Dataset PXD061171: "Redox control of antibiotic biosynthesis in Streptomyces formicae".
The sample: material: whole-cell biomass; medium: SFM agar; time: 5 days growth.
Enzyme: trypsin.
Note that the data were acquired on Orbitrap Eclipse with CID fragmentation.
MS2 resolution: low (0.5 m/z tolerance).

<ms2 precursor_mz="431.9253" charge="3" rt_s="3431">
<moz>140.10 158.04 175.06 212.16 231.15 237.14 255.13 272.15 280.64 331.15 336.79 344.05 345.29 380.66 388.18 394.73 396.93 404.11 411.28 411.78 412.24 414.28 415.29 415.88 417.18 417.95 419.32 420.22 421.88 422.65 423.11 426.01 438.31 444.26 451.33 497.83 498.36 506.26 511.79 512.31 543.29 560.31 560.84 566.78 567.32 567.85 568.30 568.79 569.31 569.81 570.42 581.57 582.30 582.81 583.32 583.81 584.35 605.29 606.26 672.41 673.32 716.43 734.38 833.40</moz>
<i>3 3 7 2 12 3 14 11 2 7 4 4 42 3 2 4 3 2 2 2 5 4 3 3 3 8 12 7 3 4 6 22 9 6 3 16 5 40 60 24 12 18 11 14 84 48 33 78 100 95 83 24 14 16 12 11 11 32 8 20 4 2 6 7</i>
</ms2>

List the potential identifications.
[TMTpro]-RVEVSFPR
Certainty: secure

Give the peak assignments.
175.06 → y1
272.15 → y2
419.32 → y3
506.26 → y4
605.29 → y5
734.38 → y6
833.40 → y7
417.18 → y7++
231.15 → b1++
345.29 → b3++
394.73 → b4++
438.31 → b5++
511.79 → b6++
158.04 → y1-NH3
255.13 → y2-NH3
543.29 → b2-NH3
672.41 → b3-NH3
560.31 → b2 or b7++
426.01 → prec-H2O+++
606.26 → y5 M+1
673.32 → b3-NH3 M+1